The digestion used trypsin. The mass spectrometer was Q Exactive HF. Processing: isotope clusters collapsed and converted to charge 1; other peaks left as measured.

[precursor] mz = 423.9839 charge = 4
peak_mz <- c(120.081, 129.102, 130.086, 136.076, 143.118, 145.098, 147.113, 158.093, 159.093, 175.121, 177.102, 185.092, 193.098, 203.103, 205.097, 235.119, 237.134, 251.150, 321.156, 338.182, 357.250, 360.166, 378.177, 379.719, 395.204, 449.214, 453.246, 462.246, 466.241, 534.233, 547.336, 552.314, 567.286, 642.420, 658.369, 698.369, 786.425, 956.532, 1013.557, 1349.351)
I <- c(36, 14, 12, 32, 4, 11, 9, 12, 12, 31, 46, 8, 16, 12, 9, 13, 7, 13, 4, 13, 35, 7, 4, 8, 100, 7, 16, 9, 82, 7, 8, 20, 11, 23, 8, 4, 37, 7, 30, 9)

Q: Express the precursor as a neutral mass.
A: Evaluating 4 × (m/z − 1.00728) gives 1691.906 Da.

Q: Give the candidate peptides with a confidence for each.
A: TTIHVPHLGGITAGYR
Conf.: 99%
Alternatives: none found

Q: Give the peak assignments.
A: imm(Y) (136.076); y1-NH3 (158.093); y1 (175.121); b2-H2O (185.092); b2 (203.103); int PH (235.119); int HV (237.134); int IH (251.150); y2-NH3 (321.156); y2 (338.182); y3-NH3 (378.177); y3 (395.204); y4-NH3 (449.214); b4 (453.246); int PHLGG (462.246); y4 (466.241); b5 (552.314); y5 (567.286); b7 (786.425); b9 (956.532); b10 (1013.557)